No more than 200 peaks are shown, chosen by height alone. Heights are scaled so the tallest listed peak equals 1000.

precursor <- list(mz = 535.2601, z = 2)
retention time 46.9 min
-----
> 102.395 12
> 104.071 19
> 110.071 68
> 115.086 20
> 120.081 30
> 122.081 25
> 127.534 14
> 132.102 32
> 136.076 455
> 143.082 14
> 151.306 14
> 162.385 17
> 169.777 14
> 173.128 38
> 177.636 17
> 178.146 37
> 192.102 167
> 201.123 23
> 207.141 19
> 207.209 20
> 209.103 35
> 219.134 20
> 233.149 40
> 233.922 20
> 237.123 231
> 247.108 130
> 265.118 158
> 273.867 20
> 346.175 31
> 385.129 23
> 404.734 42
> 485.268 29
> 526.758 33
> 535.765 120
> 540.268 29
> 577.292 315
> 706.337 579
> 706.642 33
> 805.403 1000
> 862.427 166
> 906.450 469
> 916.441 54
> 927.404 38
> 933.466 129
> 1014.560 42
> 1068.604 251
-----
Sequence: YTVESRDSL (very strong, 99%)
Molecular formula: C45H72N12O18 | Theoretical neutral mass: 1068.5088 Da | Error: -2.9 ppm | Intensity explained: 68% | Bond coverage: 6 of 8 | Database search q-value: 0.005 | Protein match: Oxidation resistance protein 1 (OXR1, Q8N573) | Location: 101-109 | Taxon: Homo sapiens | Order taken from the database: S5-D7
Interpreted peaks:
  805.40 y7
  706.34 y6
  906.45 y8
  136.08 imm(Y)
  577.29 y5
  237.12 a2
  265.12 b2
  247.11 b2-H2O
  132.10 y1
  346.18 b3-H2O
  201.12 y2-H2O
  219.13 y2

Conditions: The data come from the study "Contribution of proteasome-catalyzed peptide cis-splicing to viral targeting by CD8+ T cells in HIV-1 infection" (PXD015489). This one is from Homo sapiens. Conditions of this sample: strain: CD4.221 HLA-C*03:03 transfectant; material: B cell line cells; treatment: HIV-1 NL4-3 infection; extract: HLA class I-bound peptides (W6/32 immunoprecipitation). The analysis was done without digesting the sample with a protease. Recorded on Orbitrap Fusion Lumos.